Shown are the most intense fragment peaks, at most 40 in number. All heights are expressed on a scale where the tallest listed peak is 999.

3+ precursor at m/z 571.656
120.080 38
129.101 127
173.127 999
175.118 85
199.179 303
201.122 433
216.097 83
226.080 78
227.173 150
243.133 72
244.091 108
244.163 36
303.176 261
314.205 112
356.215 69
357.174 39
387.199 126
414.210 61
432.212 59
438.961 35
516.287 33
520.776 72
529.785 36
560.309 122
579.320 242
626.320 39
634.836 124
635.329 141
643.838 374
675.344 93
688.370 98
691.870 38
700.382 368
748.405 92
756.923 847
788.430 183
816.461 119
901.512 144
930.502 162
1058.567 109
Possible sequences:
#1 TVLIEVQNKQKEQR 99%
Modified residues: none
Theoretical neutral mass: 1711.9581 Da
Taxon: Homo sapiens
Neutral mass: 1711.946 Da
Residues the ladder does not order: T1-V2
Peak labels:
173.127: a2
756.923: y12^2+
201.122: b2
643.838: y10^2+
700.382: y11^2+
199.179: int(LI-CO)
303.176: y2
579.320: y9^2+
930.502: y7
227.173: int(LI)
635.329: y10-NH3^2+
634.836: y10-H2O^2+
560.309: y4
816.461: y6
314.205: b3
1058.567: y8
688.370: y5
748.405: y12-NH3^2+
175.118: y1
243.133: int(IE)
520.776: y8-H2O^2+
356.215: int(LIE)
414.210: y3-H2O
432.212: y3
357.174: int(EVQ)
691.870: y11-NH3^2+
529.785: y8^2+

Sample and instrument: The sample was obtained from Homo sapiens. Fragmentation by HCD.